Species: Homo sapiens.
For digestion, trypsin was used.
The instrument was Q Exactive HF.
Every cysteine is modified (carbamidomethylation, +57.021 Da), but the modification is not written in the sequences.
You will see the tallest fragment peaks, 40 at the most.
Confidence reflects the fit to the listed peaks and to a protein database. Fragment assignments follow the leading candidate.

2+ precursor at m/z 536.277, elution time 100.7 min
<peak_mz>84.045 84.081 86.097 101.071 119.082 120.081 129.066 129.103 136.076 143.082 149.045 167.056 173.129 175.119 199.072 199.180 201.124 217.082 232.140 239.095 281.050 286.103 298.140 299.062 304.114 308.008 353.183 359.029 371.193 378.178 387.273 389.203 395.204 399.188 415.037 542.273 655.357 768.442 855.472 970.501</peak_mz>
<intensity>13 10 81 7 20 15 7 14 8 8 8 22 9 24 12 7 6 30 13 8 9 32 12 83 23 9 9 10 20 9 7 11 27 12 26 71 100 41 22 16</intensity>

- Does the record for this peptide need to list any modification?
  Yep: deamidation on N2.

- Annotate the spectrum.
  175.119: y1; 232.140: y2; 395.204: y3; 542.273: y4; 655.357: y5; 768.442: y6; 855.472: y7; 970.501: y8; 217.082: b2; 304.114: b3; 378.178: y3-NH3; 199.072: b2-H2O; 286.103: b3-H2O; 399.188: b4-H2O; 173.129: int. SI-CO; 201.124: int. SI; 86.097: immonium L/I; 120.081: immonium F; 136.076: immonium Y

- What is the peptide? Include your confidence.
  TN[Deamidated]SILFYGR
Probability: 99%

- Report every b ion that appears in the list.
  b2 and b3.

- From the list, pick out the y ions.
  y1, y2, y3, y4, y5, y6, y7 and y8.

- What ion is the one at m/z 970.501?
  m/z 970.501 represents y8, namely the last 8 residues (NSILFYGR), charge 1+.

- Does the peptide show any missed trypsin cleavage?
  No, none.